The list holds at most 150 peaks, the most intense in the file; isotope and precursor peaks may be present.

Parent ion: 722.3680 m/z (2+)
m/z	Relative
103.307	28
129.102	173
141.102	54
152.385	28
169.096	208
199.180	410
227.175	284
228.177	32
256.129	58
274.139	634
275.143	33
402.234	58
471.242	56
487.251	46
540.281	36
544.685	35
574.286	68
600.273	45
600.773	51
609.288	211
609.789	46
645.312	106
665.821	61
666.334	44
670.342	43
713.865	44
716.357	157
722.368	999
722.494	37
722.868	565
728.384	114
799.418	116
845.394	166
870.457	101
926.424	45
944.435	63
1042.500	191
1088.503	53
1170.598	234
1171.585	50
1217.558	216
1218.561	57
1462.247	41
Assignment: LIEDKEAAGDKPAS [0.99]
Mods: none
Chemical formula: C61H102N16O24
Theoretical neutral mass: 1442.7253 Da
Precursor error: -2.7 ppm
Explained intensity: 90%
Bond coverage: 10 of 13
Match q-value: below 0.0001
Protein's organism: Paracoccus denitrificans
Observed mass: 1442.721 Da
Order taken from the database: G9-D10, P12-S14
Identified fragments: PA-CO internal at 141.102; PA internal at 169.096; a(2) at 199.180; b(2) at 227.175; b(2) M+1 at 228.177; y(3)-H2O at 256.129; y(3) at 274.139; y(3) M+1 at 275.143; y(4) at 402.234; b(4) at 471.242; y(10)++ at 487.251; y(6) at 574.286; y(12)-H2O++ at 600.273; y(12)-NH3++ at 600.773; y(12)++ at 609.288; y(12)++ M+1 at 609.789; y(7) at 645.312; y(13)++ at 665.821; precursor-NH3++ at 713.865; y(8) at 716.357; precursor++ at 722.368; precursor++ M+1 at 722.868; b(6) at 728.384; b(7) at 799.418; y(9) at 845.394; b(8) at 870.457; b(10) at 1042.500; y(11) at 1088.503; b(11) at 1170.598; y(12) at 1217.558; y(12) M+1 at 1218.561

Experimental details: The specimen is from Paracoccus denitrificans SD1. Conditions of this sample: material: cells. Proteolysis was carried out with trypsin. MS instrument: Orbitrap Exploris 480 | fragmentation: HCD.